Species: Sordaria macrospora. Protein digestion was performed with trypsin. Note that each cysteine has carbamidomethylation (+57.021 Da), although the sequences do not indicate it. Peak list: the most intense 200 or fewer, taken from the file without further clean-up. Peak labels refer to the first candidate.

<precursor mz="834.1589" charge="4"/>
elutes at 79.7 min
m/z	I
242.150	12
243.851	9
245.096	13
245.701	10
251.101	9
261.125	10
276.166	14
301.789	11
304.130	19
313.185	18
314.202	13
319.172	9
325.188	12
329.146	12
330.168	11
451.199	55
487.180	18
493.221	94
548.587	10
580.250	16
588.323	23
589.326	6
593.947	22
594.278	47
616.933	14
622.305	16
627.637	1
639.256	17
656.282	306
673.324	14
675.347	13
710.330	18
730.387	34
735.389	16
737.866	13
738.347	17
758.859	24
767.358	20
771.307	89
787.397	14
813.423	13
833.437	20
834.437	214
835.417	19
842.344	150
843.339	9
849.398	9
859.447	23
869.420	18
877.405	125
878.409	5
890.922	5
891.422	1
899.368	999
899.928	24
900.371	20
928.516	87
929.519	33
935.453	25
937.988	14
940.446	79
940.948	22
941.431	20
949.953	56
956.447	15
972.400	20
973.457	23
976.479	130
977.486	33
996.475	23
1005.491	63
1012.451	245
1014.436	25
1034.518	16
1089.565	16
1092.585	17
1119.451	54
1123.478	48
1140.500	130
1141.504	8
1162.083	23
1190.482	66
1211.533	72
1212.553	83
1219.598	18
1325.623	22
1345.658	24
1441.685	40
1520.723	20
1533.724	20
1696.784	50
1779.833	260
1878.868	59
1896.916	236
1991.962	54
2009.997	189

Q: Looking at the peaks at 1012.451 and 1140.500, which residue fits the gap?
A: They sit 128.049 apart, and that matches glutamine (Q) (residue mass 128.059).

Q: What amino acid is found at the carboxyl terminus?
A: R, arginine.

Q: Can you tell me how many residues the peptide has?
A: Number of residues: 30.

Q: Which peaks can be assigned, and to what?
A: y(2) +TR 276.166 | y(4) +GC 493.221 | y(5) +Y 656.282 | y(6) +D 771.307 | y(7) +A 842.344 | y(8) +G 899.368 | y(9) +I 1012.451 | y(10) +Q 1140.500 | y(11) +A 1211.533 | b(5) 588.323 | b(6) +S 675.347 | b(8) +SD 877.405 | b(9) +V 976.479 | b(11) +KD 1219.598 | b(13)²⁺ +AE 710.330 | b(14) +N 1533.724 | b(14)²⁺ 767.358 | b(15) +Y 1696.784 | b(17) +TV 1896.916 | b(18) +L 2009.997 | b(18)²⁺ 1005.491 | y(5)-NH3 639.256 | y(10)-NH3 1123.478 | b(14)-NH3²⁺ 758.859 | b(16)-H2O 1779.833 | b(16)-NH3²⁺ 890.922 | b(17)-H2O 1878.868 | b(17)-NH3²⁺ 940.446 | b(18)-H2O 1991.962 | b(18)-H2O²⁺ 996.475 | b(28)-H2O²⁺ 1520.723 | int QI 242.150 | int LAQ 313.185 | b(5) isotope 589.326 | b(8) isotope 878.409 | b(16)-NH3²⁺ isotope 891.422 | y(8) isotope 900.371 | b(17)-NH3²⁺ isotope 940.948 | b(9) isotope 977.486 | y(10) isotope 1141.504

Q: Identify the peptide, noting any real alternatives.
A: RVANFSSDVKDAENYTVLLAQIGADYGCTR
Assignment confidence: 99%

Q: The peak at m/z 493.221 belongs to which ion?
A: Ion: y(4). m/z: 493.221. Corresponds to the last 4 residues (GCTR), charge 1+.

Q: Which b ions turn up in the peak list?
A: b5, b6, b8, b9, b11, b13, b14, b15, b17 and b18.

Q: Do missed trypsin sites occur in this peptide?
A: 2, C-terminal to R1 and K10.